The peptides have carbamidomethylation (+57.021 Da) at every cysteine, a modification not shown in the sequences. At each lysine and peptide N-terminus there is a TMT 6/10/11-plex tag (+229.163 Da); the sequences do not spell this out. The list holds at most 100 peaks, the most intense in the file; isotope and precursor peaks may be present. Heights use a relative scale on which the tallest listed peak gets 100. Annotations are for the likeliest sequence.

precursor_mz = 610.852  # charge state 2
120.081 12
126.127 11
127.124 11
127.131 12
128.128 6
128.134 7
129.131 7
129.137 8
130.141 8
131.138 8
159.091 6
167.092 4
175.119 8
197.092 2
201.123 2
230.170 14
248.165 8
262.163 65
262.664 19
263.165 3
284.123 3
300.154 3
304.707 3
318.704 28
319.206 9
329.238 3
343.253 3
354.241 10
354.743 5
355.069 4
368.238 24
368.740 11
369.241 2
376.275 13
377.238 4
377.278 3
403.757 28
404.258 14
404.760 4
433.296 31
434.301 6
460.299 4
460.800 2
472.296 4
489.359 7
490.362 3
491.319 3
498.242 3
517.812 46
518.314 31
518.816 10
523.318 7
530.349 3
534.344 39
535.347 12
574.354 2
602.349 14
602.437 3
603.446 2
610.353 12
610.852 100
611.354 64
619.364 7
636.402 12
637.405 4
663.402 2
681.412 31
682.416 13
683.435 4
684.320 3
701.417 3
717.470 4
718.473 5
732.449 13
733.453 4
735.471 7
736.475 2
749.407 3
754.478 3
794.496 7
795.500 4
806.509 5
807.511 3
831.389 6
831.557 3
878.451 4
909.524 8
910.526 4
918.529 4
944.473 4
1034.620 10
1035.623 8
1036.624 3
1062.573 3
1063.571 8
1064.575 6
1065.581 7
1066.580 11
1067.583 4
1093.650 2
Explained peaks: y1 +R = 175.12 | y5 = 749.41 | y6 +E = 878.45 | b1 +I = 343.25 | b2 +E = 472.30 | b3 +F = 619.36 | b4 +L = 732.45 | b5 +W = 918.53 | precursor^2+ = 610.85 | F immonium = 120.08 | W immonium = 159.09 | intact tag = 230.17 | reporter = 126.13 | reporter = 127.12 | reporter = 127.13 | reporter = 128.13 | reporter = 128.13 | reporter = 129.13 | reporter = 129.14 | reporter = 130.14 | reporter = 131.14 | precursor^2+ M+1 = 611.35 | b4 M+1 = 733.45
Call: IEFLWQR, 90%
Mods: only the fixed ones
Calculated monoisotopic mass: 1219.6916 Da
Share of listed intensity explained: 31%
Bonds covered: 6 of 6
Organism: Chaetomium thermophilum
Precursor neutral mass: 1219.689 Da
Residues the ladder does not order: none
Probable second peptide in the scan: FPQVAATGDGPDIIFWAHDR (4+, m/z 611.31): y4 = 498.24 | b3 = 602.35 | y5 = 684.32 | b4 = 701.42 | y6 = 831.39 | y7 = 944.47

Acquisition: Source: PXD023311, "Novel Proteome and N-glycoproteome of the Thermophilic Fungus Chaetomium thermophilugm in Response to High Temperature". The sample was sourced from Thermochaetoides thermophila. Sample conditions: strain: CGMCC 3.17990; material: mycelium; medium: CCM medium; time: 3 days growth; temperature: 30, 50 and 55 °C mixed in one TMT set; fraction: 7. The protein sample was treated with trypsin for digestion. Setup: Q Exactive Plus, HCD.